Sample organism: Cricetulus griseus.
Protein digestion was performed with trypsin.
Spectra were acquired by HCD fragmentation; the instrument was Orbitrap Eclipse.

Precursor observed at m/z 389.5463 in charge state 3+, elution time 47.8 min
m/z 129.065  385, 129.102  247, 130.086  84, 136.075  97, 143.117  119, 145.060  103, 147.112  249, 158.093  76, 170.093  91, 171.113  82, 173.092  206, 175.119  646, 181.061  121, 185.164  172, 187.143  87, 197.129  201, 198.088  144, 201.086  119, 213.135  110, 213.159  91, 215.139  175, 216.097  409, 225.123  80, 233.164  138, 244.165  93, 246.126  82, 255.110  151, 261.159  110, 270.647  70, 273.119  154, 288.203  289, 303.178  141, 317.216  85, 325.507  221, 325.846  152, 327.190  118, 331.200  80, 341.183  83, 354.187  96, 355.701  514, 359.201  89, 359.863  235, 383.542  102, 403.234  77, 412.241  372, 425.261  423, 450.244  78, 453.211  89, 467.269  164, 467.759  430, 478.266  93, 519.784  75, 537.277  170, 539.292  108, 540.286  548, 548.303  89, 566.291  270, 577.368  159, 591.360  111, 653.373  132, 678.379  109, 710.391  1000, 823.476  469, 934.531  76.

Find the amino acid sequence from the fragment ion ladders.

The precursor has m/z 389.5463 and charge 3+, which gives a neutral mass of 1165.617 Da.

With water plus a proton (19.018) as the starting point, the y ladder from the C-terminus reads:
y1 175.119: +156.101 = R
y2 288.203: +113.084 = L/I
y3 425.261: +137.058 = H
y4 540.286: +115.025 = D
y5 653.373: +113.087 = L/I
y6 710.391: +57.018 = G
y7 823.476: +113.085 = L/I
Delta (MH+ - last y): 343.15 = a stretch that the mass alone does not identify

b series read N-terminus first; origin at a proton (1.007):
b 129.065: +128.058 = a gap, perhaps Q, or A + G
b 216.097: +87.032 = S

The complement of y 823.476 lies 128.06 from b 216.097: Q

Result: (128.058 Da)SQLGLDHLR, incomplete where a mass is shown. I and L are not distinguished.

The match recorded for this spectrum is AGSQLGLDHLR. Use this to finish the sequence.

AG accounts for the 128.058 gap (calc. 128.059).
Its calculated mass is 1165.620 Da, and the precursor gives 1165.617.

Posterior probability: 99%
Ions assigned: 175.12 y1+, 288.20 y2+, 425.26 y3+, 213.14 y3++, 540.29 y4+, 270.65 y4++, 653.37 y5+, 327.19 y5++, 710.39 y6+, 355.70 y6++, 823.48 y7+, 412.24 y7++, 519.78 y9++, 548.30 y10++, 129.07 b2+, 216.10 b3+, 158.09 y1-NH3+, 403.23 y7-H2O++, 467.27 y8-H2O++, 467.76 y8-NH3++, 539.29 y10-H2O++, 198.09 b3-H2O+, 383.54 precursor-H2O+++, 143.12 int(LG-CO), 145.06 int(GS), 171.11 int(LG), 255.11 int(GSQ-H2O), 273.12 int(GSQ)